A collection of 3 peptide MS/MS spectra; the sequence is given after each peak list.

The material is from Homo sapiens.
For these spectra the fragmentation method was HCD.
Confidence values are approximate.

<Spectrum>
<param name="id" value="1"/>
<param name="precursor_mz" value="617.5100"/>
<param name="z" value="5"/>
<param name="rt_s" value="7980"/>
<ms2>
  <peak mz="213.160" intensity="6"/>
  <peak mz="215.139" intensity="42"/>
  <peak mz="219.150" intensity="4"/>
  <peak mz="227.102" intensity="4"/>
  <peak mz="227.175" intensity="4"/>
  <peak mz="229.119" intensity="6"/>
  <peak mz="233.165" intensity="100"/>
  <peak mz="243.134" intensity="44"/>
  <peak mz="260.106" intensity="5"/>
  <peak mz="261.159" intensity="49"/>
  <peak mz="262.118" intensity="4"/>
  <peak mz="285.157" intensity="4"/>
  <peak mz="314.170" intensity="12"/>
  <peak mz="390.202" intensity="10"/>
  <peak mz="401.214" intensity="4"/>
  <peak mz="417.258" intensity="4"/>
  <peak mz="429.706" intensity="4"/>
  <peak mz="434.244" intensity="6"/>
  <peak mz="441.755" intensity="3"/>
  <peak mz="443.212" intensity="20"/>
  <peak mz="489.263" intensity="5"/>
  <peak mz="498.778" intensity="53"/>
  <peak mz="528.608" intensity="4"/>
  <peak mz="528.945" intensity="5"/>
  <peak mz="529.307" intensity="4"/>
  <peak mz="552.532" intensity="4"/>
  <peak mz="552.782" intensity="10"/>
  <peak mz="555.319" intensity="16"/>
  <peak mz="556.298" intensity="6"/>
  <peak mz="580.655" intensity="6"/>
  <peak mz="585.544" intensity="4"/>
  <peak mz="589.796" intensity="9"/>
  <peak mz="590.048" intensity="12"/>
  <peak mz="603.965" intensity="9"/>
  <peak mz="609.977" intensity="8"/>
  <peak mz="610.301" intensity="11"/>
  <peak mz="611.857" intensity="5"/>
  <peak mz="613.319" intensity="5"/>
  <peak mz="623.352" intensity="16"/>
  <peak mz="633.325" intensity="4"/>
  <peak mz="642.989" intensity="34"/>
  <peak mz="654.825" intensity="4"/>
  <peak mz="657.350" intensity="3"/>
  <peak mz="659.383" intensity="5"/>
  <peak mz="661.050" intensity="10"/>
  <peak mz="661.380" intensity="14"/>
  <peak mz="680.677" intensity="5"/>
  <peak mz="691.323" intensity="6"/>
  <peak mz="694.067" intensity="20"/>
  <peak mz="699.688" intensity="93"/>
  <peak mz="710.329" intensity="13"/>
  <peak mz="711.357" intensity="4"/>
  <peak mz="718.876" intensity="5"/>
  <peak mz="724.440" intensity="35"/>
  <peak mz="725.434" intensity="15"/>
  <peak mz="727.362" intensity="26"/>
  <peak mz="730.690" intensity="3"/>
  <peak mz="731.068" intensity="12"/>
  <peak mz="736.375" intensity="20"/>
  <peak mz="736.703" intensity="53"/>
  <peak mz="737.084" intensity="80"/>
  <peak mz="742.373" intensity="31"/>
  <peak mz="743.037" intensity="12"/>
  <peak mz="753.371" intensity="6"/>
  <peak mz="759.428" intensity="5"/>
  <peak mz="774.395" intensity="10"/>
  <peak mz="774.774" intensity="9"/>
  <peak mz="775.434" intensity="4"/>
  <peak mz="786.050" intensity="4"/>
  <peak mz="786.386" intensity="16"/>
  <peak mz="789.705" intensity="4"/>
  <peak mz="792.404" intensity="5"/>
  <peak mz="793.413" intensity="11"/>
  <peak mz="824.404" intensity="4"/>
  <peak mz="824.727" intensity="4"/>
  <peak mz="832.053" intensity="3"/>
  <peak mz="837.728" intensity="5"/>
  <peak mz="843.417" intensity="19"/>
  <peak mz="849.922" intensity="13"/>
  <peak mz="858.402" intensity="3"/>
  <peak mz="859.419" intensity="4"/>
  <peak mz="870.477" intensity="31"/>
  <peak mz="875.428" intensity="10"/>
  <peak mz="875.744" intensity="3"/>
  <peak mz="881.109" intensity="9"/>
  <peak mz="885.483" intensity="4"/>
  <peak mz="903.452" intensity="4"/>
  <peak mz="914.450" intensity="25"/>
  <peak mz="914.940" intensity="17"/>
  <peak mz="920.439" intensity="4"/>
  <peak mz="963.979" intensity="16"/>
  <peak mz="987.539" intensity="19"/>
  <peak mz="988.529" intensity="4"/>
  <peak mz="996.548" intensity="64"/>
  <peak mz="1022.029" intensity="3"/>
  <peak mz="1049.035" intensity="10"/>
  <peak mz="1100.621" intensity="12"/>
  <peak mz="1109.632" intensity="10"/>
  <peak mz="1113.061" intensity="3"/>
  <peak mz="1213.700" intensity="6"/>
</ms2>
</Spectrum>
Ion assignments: 215.14 a2, 243.13 b2, 285.16 int LGN, 314.17 b3, 417.26 y3, 443.21 b4, 528.61 y12^3, 528.95 y12^3 13C, 556.30 b5, 609.98 y14^3, 613.32 b6, 642.99 y15^3, 654.83 y10^2, 659.38 y5, 680.68 y16^3, 699.69 y17^3, 710.33 b7-NH3, 718.88 y11^2, 727.36 b7, 742.37 y18^3, 786.05 y19^3, 786.39 y19^3 13C, 792.40 y12^2, 849.92 y13^2, 858.40 b8, 903.45 y7, 914.45 y14^2, 963.98 y15^2, 1049.04 y17^2, 1113.06 y18^2
Best candidate: LEAELGNMQGLVEDFKNKYEDEINKR at M+1
Confidence: good
Modified residues: none; Molecular formula: C133H212N36O46S; Theoretical neutral mass: 3081.5077 Da; Backbone bonds with an ion: 18 of 25; From protein: Keratin, type II cytoskeletal 8 (KRT8, P05787); Location: 161-186; Organism: Homo sapiens

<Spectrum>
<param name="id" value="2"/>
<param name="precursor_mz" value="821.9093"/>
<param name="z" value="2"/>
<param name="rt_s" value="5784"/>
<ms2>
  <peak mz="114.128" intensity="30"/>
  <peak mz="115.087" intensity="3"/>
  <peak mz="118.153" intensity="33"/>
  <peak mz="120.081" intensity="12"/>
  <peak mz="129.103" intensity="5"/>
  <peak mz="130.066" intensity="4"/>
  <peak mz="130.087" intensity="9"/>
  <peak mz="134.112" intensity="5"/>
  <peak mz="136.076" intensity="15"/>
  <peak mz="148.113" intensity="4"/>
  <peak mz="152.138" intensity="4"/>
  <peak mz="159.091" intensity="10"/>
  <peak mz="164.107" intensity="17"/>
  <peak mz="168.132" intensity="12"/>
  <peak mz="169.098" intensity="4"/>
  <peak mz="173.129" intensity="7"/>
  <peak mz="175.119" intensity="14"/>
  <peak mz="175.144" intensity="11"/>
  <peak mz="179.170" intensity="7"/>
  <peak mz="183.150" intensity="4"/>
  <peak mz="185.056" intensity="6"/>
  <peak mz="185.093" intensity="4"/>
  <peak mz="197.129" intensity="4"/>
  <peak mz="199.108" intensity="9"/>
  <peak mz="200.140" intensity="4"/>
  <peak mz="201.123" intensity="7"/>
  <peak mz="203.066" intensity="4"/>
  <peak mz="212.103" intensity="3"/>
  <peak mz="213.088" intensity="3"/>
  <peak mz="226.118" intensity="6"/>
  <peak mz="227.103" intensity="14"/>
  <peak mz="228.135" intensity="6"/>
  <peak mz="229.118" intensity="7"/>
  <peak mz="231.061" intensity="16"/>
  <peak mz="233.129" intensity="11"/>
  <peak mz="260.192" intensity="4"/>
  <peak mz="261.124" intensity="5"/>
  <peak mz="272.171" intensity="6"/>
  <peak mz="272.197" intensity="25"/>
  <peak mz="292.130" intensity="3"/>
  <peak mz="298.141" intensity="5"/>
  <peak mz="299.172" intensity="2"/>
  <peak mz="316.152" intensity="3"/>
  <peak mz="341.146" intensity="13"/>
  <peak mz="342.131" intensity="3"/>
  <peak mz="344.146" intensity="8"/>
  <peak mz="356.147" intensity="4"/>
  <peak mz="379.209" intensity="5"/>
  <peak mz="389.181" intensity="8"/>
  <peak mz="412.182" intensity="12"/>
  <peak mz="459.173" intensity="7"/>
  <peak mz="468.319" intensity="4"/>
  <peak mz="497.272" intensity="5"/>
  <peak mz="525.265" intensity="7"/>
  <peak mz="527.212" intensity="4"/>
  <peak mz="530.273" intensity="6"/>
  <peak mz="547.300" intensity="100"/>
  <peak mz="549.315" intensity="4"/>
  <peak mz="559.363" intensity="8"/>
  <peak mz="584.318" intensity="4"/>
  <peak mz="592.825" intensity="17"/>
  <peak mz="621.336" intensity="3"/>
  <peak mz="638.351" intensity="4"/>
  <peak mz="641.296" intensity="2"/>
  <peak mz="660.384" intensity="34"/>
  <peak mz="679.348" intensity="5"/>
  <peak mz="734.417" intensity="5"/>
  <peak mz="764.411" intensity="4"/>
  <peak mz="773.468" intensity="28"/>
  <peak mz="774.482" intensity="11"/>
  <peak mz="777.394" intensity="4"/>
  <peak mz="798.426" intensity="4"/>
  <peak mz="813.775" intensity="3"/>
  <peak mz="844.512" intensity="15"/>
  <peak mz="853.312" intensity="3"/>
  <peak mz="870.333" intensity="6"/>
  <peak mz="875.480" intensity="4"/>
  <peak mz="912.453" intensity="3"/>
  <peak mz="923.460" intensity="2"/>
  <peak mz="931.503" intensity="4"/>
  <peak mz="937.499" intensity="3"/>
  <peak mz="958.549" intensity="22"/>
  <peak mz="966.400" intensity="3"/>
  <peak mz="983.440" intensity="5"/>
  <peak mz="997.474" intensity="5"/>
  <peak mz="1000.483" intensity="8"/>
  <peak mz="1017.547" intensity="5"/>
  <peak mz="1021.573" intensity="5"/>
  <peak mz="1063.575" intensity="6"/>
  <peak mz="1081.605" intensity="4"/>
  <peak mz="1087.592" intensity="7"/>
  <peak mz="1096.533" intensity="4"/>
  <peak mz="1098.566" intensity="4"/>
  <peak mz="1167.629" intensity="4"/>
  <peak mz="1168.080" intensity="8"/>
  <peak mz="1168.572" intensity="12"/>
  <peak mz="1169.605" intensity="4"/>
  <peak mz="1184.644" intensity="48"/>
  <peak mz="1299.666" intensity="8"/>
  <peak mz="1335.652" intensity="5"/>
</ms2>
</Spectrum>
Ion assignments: 120.08 imm F, 169.10 int PA, 175.12 y1, 185.09 int DP-CO, 199.11 int PE-CO, 201.12 int DL-CO, 203.07 a2, 213.09 int DP, 226.12 int PAG, 227.10 int PE, 229.12 int DL, 231.06 b2, 299.17 int NAL, 316.15 a3, 341.15 int PEN, 342.13 int DPE, 344.15 b3, 379.21 y3, 412.18 int PENA, 459.17 b4, 525.27 int PENAL, 530.27 y5-NH3, 547.30 y5, 584.32 y11-NH3^2, 592.83 y11^2, 638.35 int PENALL, 660.38 y6, 773.47 y7, 844.51 y8, 958.55 y9, 966.40 b9-NH3, 983.44 b9, 1087.59 y10, 1184.64 y11, 1299.67 y12
Best candidate: DDLDPENALLPAGFR
Confidence: firm
Modified residues: none; Molecular formula: C72H111N19O25; Theoretical neutral mass: 1641.7999 Da; Backbone bonds with an ion: 11 of 14; From protein: Tropomodulin-3 (TMOD3, Q9NYL9); Location: 37-51; Organism: Homo sapiens

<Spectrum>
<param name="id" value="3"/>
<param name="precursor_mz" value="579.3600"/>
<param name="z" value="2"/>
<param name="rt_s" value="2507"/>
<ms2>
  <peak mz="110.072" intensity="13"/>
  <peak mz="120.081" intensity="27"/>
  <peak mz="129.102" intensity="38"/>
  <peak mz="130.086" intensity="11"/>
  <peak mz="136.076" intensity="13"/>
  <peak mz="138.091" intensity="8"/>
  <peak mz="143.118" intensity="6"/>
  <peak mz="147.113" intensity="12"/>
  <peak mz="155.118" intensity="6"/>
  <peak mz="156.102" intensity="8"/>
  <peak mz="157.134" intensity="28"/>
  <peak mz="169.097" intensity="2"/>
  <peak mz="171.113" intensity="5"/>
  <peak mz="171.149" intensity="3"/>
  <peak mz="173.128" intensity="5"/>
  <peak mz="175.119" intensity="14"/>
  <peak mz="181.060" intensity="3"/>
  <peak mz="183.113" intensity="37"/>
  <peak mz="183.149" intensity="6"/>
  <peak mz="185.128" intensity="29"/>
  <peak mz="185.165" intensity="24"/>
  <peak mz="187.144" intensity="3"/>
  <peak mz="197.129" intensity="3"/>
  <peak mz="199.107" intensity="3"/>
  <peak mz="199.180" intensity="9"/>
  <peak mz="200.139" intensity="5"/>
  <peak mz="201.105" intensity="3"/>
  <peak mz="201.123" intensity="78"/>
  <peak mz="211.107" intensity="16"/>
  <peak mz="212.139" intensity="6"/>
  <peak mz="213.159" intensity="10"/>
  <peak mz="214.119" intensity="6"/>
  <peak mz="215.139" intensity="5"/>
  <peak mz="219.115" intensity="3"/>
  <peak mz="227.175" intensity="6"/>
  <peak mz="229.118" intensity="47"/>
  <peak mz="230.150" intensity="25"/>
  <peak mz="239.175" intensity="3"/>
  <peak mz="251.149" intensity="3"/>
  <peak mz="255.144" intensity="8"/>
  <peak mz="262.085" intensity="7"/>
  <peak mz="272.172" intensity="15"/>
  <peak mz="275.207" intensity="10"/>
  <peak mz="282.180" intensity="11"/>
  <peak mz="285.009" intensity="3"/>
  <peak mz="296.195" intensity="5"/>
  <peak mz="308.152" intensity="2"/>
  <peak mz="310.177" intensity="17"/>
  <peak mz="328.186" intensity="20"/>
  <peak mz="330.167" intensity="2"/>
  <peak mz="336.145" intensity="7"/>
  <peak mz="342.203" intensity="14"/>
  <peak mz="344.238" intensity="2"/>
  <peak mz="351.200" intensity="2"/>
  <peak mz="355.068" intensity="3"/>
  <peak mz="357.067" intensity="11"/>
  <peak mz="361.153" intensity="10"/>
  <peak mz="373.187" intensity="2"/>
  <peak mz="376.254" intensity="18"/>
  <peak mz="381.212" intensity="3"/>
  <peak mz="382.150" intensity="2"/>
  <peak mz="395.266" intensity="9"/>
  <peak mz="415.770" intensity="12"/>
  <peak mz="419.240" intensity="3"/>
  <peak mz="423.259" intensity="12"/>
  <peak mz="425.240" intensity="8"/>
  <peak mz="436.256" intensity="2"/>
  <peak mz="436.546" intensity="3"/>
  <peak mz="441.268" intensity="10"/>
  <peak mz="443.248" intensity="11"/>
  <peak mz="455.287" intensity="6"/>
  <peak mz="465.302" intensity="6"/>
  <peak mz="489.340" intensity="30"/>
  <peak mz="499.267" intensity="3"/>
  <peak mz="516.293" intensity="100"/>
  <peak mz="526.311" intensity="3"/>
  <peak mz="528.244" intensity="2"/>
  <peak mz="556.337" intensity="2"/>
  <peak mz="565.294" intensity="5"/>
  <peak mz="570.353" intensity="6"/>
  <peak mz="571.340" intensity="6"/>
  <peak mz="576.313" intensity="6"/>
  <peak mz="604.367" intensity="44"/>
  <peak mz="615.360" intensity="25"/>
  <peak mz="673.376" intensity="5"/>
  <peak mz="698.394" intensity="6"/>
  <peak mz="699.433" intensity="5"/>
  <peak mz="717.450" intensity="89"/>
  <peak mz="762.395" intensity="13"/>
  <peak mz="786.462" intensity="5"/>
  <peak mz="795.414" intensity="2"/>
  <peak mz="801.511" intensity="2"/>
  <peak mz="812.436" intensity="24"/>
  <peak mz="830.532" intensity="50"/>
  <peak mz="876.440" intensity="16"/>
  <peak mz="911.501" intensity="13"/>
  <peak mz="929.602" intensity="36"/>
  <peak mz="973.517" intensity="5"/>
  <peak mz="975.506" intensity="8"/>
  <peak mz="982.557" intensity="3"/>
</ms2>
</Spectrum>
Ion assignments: 129.10 y1-H2O, 130.09 y1-NH3, 147.11 y1, 185.17 int VI-CO, 187.14 int IT-CO, 197.13 int IT-H2O, 199.18 int IL-CO, 201.12 a2, 211.11 b2-H2O, 212.14 int TK-H2O, 213.16 int VI, 215.14 int IT, 227.18 int IL, 229.12 b2, 230.15 int TK, 275.21 y2, 310.18 b3-H2O, 328.19 b3, 330.17 int DIT, 342.20 int ILD, 376.25 y3, 415.77 y7^2, 423.26 b4-H2O, 441.27 b4, 443.25 int LDIT, 455.29 int ILDI, 465.30 y8^2, 489.34 y4, 570.35 precursor-H2O^2, 604.37 y5, 699.43 y6-H2O, 717.45 y6, 830.53 y7, 929.60 y8
Best candidate: EVVILDITKK
Confidence: firm
Modified residues: none; Molecular formula: C53H96N12O16; Theoretical neutral mass: 1156.7067 Da; Backbone bonds with an ion: 8 of 9; From protein: Dynein axonemal intermediate chain 2 (DNAI2, Q9GZS0); Location: 302-311; Organism: Homo sapiens